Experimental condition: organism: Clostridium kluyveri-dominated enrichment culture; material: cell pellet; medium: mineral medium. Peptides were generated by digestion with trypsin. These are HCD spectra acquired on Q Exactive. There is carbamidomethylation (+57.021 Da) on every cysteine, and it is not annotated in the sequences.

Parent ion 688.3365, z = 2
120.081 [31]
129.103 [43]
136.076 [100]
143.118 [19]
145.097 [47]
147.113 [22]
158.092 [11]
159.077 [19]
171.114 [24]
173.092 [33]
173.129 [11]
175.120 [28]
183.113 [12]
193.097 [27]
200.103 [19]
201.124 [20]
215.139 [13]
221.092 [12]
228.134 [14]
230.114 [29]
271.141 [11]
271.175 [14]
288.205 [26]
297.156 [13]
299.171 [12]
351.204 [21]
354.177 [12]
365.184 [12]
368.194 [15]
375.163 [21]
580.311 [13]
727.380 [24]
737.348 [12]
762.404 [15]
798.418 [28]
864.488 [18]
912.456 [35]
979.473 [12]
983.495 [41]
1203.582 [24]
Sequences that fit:
1. TAGYANAFYEIR 0.99
Modifications: none
Precursor error: +1.2 ppm
Explained intensity: 57%
Bond coverage: 9 of 11
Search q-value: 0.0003
Order taken from the database: T1-A2, Y9-E10
Peak assignments:
immonium F	120.081
immonium Y	136.076
a2+	145.097
y1-NH3+	158.092
b2+	173.092
y1+	175.120
internal GY-CO	193.097
internal GY	221.092
b3+	230.114
y2-NH3+	271.175
y2+	288.205
y4+	580.311
y5+	727.380
y6+	798.418
y7+	912.456
y8+	983.495
y10+	1203.582